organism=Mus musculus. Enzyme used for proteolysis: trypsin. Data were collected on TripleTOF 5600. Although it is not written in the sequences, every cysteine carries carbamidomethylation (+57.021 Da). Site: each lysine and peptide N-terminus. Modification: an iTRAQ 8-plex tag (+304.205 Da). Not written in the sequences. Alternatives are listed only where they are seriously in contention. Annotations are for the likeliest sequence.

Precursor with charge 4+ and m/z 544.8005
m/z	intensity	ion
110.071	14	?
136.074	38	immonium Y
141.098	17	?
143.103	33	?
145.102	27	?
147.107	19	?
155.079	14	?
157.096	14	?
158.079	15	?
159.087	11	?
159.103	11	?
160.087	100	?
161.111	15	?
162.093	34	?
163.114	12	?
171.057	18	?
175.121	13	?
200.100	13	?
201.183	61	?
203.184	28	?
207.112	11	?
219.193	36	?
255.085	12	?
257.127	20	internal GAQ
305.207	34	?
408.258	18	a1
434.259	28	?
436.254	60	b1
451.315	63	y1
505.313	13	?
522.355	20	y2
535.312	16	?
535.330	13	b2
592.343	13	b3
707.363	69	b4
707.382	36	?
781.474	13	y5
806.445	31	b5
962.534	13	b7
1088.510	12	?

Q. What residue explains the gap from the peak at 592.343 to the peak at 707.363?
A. Here the gap is 115.020, a match for aspartate (D) with its residue mass of 115.027.

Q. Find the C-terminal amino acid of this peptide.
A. Lysine, i.e. K.

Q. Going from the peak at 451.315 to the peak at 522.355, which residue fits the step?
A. Gap 71.040: alanine (A), residue mass 71.037.

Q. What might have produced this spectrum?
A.
#1 MVGDVVGAQAYASTAK - 99%

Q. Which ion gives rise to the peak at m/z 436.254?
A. The peak at m/z 436.254 is b1: the first residue (M), charge 1+.